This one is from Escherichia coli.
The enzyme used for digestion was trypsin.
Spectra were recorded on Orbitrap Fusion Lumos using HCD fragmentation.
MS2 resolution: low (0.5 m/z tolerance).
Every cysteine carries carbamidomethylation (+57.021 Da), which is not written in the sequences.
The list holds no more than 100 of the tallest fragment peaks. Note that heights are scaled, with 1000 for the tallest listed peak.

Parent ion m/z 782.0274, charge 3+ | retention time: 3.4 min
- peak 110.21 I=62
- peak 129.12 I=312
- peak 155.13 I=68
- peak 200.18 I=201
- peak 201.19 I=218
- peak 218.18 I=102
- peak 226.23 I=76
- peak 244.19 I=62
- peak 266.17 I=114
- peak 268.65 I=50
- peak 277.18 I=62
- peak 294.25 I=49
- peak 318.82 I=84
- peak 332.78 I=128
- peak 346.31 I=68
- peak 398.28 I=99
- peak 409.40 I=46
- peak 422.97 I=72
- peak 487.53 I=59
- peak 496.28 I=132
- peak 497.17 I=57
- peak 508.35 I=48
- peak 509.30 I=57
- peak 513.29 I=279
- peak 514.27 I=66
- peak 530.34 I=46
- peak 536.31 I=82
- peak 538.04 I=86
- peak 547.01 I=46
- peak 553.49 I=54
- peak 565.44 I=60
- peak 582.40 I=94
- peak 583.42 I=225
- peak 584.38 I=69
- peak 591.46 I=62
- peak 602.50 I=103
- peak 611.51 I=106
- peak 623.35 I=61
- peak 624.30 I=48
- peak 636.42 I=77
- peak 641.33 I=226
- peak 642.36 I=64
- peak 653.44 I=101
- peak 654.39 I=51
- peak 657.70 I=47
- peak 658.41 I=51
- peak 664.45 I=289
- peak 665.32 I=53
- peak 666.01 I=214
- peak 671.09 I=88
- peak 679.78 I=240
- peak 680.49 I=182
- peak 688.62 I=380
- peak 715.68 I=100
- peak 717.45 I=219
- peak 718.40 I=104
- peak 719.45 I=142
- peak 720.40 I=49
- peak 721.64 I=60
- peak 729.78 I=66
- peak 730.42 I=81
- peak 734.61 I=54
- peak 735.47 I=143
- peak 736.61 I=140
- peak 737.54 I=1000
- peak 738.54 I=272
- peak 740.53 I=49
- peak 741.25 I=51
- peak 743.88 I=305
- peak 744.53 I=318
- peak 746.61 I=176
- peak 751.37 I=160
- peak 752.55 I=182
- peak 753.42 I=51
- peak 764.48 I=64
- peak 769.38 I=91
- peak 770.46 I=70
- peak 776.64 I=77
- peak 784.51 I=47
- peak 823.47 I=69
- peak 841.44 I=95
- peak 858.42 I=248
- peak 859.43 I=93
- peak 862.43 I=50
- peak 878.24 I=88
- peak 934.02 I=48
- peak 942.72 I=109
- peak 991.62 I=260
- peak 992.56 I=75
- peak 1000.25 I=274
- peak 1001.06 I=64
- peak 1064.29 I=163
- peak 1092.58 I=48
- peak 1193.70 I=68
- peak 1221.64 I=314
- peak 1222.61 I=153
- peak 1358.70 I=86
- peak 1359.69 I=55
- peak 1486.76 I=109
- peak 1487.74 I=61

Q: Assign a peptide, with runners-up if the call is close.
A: RHNQQPTETEHQPGNEDKQA
Confidence in the match: 0.99

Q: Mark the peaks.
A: 110.21 H immonium, 129.12 a1+, 200.18 y2-H2O+, 201.19 y2-NH3+, 218.18 y2+, 266.17 a2+, 277.18 b2-NH3+, 294.25 b2+, 332.78 b5++, 346.31 y3+, 496.28 b8++ or b12+++, 536.31 b4+, 547.01 b9++, 602.50 b10-H2O++, 611.51 b10++, 636.42 a5+, 664.45 b5+, 665.32 b5+ iso1, 671.09 b11-H2O++, 679.78 b11++, 730.42 y19+++, 743.88 b12++, 752.55 b19+++, 858.42 y8+, 859.43 y8+ iso1, 862.43 b7+, 878.24 b15++, 942.72 b16++, 991.62 b8+, 992.56 b8+ iso1, 1000.25 b17++, 1064.29 b18++, 1092.58 b9+, 1221.64 b10+, 1222.61 b10+ iso1, 1358.70 b11+, 1359.69 b11+ iso1, 1486.76 b12+, 1487.74 b12+ iso1

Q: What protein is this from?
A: Hydrogenase-1 small chain (hyaA, P69739), residues 353 to 372.

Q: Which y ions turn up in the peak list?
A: y2, y3, y8 and y19.